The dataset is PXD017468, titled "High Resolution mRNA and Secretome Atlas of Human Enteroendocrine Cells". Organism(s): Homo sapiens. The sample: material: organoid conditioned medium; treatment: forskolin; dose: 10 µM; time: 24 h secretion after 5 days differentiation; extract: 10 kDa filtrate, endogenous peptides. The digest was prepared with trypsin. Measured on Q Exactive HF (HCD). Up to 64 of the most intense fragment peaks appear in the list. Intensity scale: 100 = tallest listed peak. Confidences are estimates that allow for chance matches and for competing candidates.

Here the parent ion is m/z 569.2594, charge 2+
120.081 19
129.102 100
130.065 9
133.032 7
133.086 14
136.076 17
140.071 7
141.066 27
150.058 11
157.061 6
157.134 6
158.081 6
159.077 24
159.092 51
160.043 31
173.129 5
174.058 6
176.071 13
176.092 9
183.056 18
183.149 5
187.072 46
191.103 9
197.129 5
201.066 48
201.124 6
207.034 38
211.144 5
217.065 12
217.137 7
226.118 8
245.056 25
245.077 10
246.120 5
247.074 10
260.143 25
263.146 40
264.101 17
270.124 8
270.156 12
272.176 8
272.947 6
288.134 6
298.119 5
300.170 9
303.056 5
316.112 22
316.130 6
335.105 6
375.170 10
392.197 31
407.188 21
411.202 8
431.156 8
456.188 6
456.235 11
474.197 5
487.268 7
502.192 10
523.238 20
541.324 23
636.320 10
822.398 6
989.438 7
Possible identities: {"ADEWLMKNM": "99%"}
Elemental formula: C49H76N12O15S2; Calculated mass: 1136.4995 Da; Matched intensity: 29%; Precursor neutral mass: 1136.504 Da; Specificity: one end was not made by the enzyme; Order not fixed by the main ion series: A1-D2
Fragment matches:
150.058 → y1
159.077 → a2
159.092 → imm(W)
187.072 → b2
247.074 → y2-NH3
264.101 → y2
316.112 → b3
375.170 → y3-NH3
392.197 → y3
431.156 → int(DEW)
474.197 → a4
487.268 → int(LMKN)
502.192 → b4
523.238 → y4
636.320 → y5
822.398 → y6